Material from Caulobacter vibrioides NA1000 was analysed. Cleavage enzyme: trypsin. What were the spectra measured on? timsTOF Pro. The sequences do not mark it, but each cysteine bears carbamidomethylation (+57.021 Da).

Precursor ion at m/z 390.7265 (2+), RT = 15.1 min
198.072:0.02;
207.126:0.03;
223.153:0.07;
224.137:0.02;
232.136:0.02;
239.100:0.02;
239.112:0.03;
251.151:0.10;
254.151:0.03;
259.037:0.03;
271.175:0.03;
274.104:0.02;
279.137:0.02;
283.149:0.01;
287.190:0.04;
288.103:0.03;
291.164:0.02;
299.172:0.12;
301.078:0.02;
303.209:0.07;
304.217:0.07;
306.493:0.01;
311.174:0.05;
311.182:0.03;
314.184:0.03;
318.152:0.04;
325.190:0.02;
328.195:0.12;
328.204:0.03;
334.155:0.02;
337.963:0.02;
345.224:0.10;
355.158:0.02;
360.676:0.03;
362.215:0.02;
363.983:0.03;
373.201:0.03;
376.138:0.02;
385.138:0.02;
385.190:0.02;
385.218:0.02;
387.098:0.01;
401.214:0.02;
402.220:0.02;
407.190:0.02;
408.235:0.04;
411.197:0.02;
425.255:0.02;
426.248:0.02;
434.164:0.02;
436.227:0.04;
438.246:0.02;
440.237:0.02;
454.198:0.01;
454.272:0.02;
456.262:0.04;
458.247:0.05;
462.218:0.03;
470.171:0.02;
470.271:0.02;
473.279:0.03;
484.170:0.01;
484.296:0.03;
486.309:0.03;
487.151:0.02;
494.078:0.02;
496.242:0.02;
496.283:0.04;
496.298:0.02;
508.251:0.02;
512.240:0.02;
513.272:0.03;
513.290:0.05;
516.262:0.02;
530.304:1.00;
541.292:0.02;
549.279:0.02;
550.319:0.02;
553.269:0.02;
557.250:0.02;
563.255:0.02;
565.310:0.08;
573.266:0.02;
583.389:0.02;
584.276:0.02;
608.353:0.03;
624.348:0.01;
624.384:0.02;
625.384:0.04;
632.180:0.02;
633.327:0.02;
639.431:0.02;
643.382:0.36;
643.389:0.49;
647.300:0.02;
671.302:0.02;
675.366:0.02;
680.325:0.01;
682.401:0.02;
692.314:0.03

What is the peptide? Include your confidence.
HLGQIGR
Match confidence: 0.95

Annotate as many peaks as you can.
530.304 = y(5) | 643.389 = y(6) | 328.195 = y(3)-NH3 | 299.172 = internal LGQ | 345.224 = y(3) | 251.151 = b(2) | 223.153 = a(2) | 408.235 = a(4) | 456.262 = y(4)-NH3 | 436.227 = b(4) | 473.279 = y(4) | 513.272 = y(5)-NH3

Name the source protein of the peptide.
histidine kinase (CCNA_03171, A0A0H3CCG2), residues 155 to 161.